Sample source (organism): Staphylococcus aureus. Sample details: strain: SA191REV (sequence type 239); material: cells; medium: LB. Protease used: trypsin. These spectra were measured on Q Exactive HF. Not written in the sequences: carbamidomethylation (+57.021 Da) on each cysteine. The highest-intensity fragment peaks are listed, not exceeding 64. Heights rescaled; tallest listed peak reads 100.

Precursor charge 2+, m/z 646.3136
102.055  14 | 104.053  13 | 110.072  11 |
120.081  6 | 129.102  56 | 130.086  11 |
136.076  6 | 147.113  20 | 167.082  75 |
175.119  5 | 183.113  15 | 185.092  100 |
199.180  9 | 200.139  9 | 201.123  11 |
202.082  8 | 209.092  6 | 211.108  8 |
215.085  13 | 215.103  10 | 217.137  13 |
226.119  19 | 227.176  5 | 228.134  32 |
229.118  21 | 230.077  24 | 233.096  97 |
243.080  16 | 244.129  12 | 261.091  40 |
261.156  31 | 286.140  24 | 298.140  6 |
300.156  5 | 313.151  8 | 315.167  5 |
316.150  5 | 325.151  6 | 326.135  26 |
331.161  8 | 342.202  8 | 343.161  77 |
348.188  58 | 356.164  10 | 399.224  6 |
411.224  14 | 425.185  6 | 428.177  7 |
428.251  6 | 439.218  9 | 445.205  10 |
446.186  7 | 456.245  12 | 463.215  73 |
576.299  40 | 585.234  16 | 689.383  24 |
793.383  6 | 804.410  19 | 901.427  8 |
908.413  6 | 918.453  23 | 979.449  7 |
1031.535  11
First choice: EMLNDLIDSNK
Estimated probability: 0.99
Modified residues: none | Chemical formula: C53H90N14O21S | Calculated mass: 1290.6126 Da | Precursor error: +0.1 ppm | Intensity explained: 66% | Bonds covered: 9 of 10 | Measured neutral mass: 1290.613 Da
Marked peaks: y1 +K at 147.113 | y2 +N at 261.156 | y3 +S at 348.188 | y4 +D at 463.215 | y5 +I at 576.299 | y6 +L at 689.383 | y7 +D at 804.410 | y8 +N at 918.453 | y9 +L at 1031.535 | b2 +EM at 261.091 | y1-H2O at 129.102 | y1-NH3 at 130.086 | y2-NH3 at 244.129 | y3-NH3 at 331.161 | y4-H2O at 445.205 | y4-NH3 at 446.186 | y8-NH3 at 901.427 | b2-H2O at 243.080 | b3-H2O at 356.164 | b5-H2O at 585.234 | a1 at 102.055 | a2 at 233.096 | int LI-CO at 199.180 | int LN-CO at 200.139 | int DL-CO at 201.123 | int SN at 202.082 | int LI at 227.176 | int LN at 228.134 | int DL at 229.118 | int ND at 230.077 | int IDS-H2O at 298.140 | int IDS at 316.150 | int DLI at 342.202 | int LND at 343.161 | int LNDL at 456.245 | M immonium at 104.053